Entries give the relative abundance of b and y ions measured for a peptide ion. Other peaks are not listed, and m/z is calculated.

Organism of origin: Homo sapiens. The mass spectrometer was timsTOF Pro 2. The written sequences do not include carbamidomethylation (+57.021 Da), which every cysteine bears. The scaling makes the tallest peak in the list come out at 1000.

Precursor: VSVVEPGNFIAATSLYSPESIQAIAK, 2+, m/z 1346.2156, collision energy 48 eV
-----
{402.271, 735} [y4]
{514.287, 559} [b5]
{530.330, 544} [y5]
{668.361, 162} [b7]
{782.404, 1000} [b8]
{929.473, 647} [b9]
{956.541, 647} [y9]
{1042.557, 647} [b10]
{1043.573, 838} [y10]
{1113.594, 779} [b11]
{1184.631, 588} [b12]
{1206.636, 956} [y11]
{1285.679, 618} [b13]
{1485.795, 809} [b15]
-----

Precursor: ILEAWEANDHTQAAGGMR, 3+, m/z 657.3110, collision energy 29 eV
-----
{356.218, 773} [b3]
{420.202, 361} [y4]
{427.255, 711} [b4]
{579.259, 516} [y11 2+]
{613.334, 217} [b5]
{614.778, 804} [y12 2+]
{679.299, 887} [y13 2+]
{690.335, 144} [y7]
{742.377, 567} [b6]
{772.339, 639} [y14 2+]
{807.858, 526} [y15 2+]
{813.414, 268} [b7]
{872.379, 1000} [y16 2+]
{928.442, 268} [y9]
{928.921, 309} [y17 2+]
{1042.484, 124} [b9]
{1157.512, 217} [y11]
{1357.591, 103} [y13]
-----

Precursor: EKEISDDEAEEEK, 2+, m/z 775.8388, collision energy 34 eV
-----
{276.155, 667} [y2]
{387.187, 1000} [b3]
{405.198, 391} [y3]
{605.278, 644} [y5]
{702.330, 667} [b6]
{734.320, 977} [y6]
{817.357, 908} [b7]
{964.374, 345} [y8]
{1051.406, 552} [y9]
{1164.490, 253} [y10]
{1275.522, 264} [b11]
{1293.533, 575} [y11]
-----

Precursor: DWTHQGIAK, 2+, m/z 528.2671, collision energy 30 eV
-----
{302.114, 227} [b2]
{331.234, 200} [y3]
{388.255, 591} [y4]
{403.161, 336} [b3]
{516.314, 600} [y5]
{540.220, 345} [b4]
{653.373, 500} [y6]
{668.279, 245} [b5]
{725.300, 409} [b6]
{754.421, 1000} [y7]
{838.384, 700} [b7]
{909.421, 227} [b8]
-----

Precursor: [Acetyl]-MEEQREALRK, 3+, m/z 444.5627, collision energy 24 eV
-----
{303.214, 396} [y2]
{450.772, 383} [y7 2+]
{515.294, 435} [y8 2+]
{579.815, 1000} [y9 2+]
{593.288, 506} [b9 2+]
{616.378, 338} [y5]
-----

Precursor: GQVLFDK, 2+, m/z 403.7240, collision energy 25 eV
-----
{262.140, 342} [y2]
{285.156, 506} [b3]
{409.208, 1000} [y3]
{522.292, 506} [y4]
{621.361, 361} [y5]
{749.419, 291} [y6]
-----

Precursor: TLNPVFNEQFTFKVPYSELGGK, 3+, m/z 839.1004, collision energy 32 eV
-----
{329.182, 633} [b3]
{525.303, 623} [b5]
{800.922, 633} [y14 2+]
{833.435, 775} [b14 2+]
{850.430, 1000} [y8]
{922.465, 684} [y16 2+]
{995.999, 337} [y17 2+]
{1077.594, 255} [y10]
{1094.060, 551} [y19 2+]
{1151.081, 531} [y20 2+]
-----

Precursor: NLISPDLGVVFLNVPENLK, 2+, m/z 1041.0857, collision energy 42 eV
-----
{228.134, 335} [b2]
{341.218, 401} [b3]
{374.240, 305} [y3]
{428.250, 665} [b4]
{503.282, 315} [y4]
{600.335, 1000} [y5]
{640.330, 335} [b6]
{699.404, 249} [y6]
{753.414, 883} [b7]
{810.436, 320} [b8]
{813.446, 274} [y7]
{909.504, 498} [b9]
{926.531, 518} [y8]
{1008.572, 416} [b10]
{1073.599, 330} [y9]
{1155.641, 269} [b11]
{1172.667, 371} [y10]
{1268.725, 442} [b12]
{1271.736, 51} [y11]
{1328.757, 51} [y12]
{1382.768, 178} [b13]
{1481.836, 56} [b14]
{1556.868, 51} [y14]
{1653.921, 147} [y15]
-----

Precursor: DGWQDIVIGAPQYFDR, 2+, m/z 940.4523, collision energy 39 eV
-----
{290.146, 48} [y2]
{359.135, 381} [b3]
{437.214, 176} [y3]
{487.194, 581} [b4]
{600.278, 267} [y4]
{602.221, 714} [b5]
{715.305, 795} [b6]
{728.336, 190} [y5]
{814.373, 776} [b7]
{825.389, 895} [y6]
{896.426, 714} [y7]
{927.457, 481} [b8]
{953.448, 1000} [y8]
{984.479, 267} [b9]
{1055.516, 148} [b10]
{1066.532, 724} [y9]
{1152.568, 319} [b11]
{1165.600, 419} [y10]
{1278.684, 62} [y11]
{1280.627, 333} [b12]
{1393.711, 271} [y12]
{1443.690, 152} [b13]
{1521.770, 52} [y13]
-----

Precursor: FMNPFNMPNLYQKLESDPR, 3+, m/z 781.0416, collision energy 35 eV
-----
{272.172, 254} [y2]
{279.116, 518} [b2]
{393.159, 1000} [b3]
{486.759, 728} [y8 2+]
{490.212, 246} [b4]
{603.273, 368} [y5]
{716.357, 710} [y6]
{730.381, 368} [y12 2+]
{795.901, 447} [y13 2+]
{844.452, 377} [y7]
{852.922, 553} [y14 2+]
{882.364, 518} [b7]
{934.447, 509} [b15 2+]
{974.983, 588} [y16 2+]
{1032.004, 421} [y17 2+]
{1035.477, 456} [b17 2+]
{1135.574, 246} [y9]
-----